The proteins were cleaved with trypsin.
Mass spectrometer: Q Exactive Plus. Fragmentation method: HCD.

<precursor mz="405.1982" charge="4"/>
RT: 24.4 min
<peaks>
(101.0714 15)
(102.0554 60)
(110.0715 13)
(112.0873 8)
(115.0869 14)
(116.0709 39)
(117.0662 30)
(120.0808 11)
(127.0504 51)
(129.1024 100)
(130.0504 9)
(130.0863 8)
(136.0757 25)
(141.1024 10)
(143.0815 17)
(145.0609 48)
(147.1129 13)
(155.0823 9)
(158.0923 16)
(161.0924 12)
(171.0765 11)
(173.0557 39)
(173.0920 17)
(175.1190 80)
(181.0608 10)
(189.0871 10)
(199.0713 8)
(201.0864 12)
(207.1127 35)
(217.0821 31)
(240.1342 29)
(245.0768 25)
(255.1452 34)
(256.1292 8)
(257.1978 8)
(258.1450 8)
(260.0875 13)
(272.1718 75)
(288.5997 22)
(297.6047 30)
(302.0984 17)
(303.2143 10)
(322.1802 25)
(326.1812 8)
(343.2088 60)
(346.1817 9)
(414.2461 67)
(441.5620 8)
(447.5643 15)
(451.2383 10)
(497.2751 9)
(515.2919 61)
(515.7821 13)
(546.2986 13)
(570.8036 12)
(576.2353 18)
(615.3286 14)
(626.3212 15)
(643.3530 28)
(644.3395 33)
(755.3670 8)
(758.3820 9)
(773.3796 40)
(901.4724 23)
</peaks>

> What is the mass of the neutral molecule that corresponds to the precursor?
1616.764 Da, i.e. (m/z − 1.00728) × 4.

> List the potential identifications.
SGDEAEKKEETAAPR
Conf.: high

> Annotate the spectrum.
ion	m/z
Imm-E	102.0554
Imm-R-NH3	112.0873
int. AA-CO	115.0869
a2+	117.0662
b2-H2O+	127.0504
int. AA	143.0815
b2+	145.0609
int. TA-H2O	155.0823
y1-NH3+	158.0923
int. GD	173.0557
int. TA	173.0920
y1+	175.1190
int. EA	201.0864
int. DE-CO	217.0821
int. AAP	240.1342
int. DE	245.0768
y2-NH3+	255.1452
int. KK	257.1978
int. EK	258.1450
b3+	260.0875
y2+	272.1718
int. GDE	302.0984
y3-NH3+	326.1812
y3+	343.2088
y4+	414.2461
y8++	451.2383
y5+	515.2919
y10-H2O++	570.8036
y11++	615.3286
y6-H2O+	626.3212
y6+	644.3395
y7-H2O+	755.3670
y7+	773.3796
y8+	901.4724